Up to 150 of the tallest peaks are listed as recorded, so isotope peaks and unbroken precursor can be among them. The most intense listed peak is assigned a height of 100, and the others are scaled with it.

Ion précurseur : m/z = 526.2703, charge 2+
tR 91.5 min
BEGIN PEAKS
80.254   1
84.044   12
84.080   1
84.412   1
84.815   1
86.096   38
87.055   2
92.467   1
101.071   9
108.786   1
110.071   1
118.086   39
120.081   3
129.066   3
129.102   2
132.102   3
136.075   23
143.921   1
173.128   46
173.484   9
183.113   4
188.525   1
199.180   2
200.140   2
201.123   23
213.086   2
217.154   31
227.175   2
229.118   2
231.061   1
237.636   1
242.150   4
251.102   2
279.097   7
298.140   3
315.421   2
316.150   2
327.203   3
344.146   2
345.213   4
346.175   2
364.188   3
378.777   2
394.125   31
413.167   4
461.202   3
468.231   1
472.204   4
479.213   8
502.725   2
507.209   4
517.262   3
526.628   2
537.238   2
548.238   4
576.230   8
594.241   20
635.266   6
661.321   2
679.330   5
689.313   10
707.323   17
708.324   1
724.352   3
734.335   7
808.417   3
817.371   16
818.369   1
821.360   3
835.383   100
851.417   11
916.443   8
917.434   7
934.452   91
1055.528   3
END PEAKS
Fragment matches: 84.044 [Q-NH3 immonium]; 86.096 [L/I immonium]; 101.071 [Q immonium]; 118.086 [y1]; 136.075 [Y immonium]; 173.128 [a2]; 183.113 [b2-H2O]; 201.123 [b2]; 217.154 [y2]; 229.118 [internal DL]; 231.061 [internal DD]; 242.150 [internal LQ]; 251.102 [internal YD-CO]; 279.097 [internal YD]; 327.203 [y3-H2O]; 344.146 [internal DDL]; 345.213 [y3]; 346.175 [b3-H2O]; 364.188 [b3]; 394.125 [internal YDD]; 461.202 [b4-H2O]; 472.204 [internal DDLQ]; 479.213 [b4]; 507.209 [internal LYDD]; 517.262 [p-H2O^2+]; 576.230 [b5-H2O]; 594.241 [b5]; 679.330 [a6]; 689.313 [b6-H2O]; 707.323 [b6]; 708.324 [b6 iso1]; 817.371 [b7-H2O]; 818.369 [b7-H2O iso1]; 835.383 [b7]; 851.417 [y7]; 916.443 [b8-H2O]; 934.452 [b8]
What it could be: {"SLYDDLQVV": "99%"}
Modified residues: none
Molecular formula: C47H74N10O17
Theoretical neutral mass: 1050.5233 Da
Precursor error: +2.6 ppm
Matched intensity: 86%
Bond coverage: 7 of 8
Protein: Mitochondrial dynamics protein MIEF1 (MIEF1, Q9NQG6)
Position in protein: 189-197
Precursor neutral mass: 1050.526 Da
Order taken from the database: S1-L2

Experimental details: Species of origin: Homo sapiens. Sample conditions: run type: fraction series; strain: SK-N-MC expressing HLA-A*02:01; material: cells; health: Ewing sarcoma; treatment: untreated; extract: HLA class I peptides (bb7.2 immunoprecipitation); fraction: 5. Proteolytic digestion was not part of the sample preparation. These spectra were measured on Orbitrap Fusion.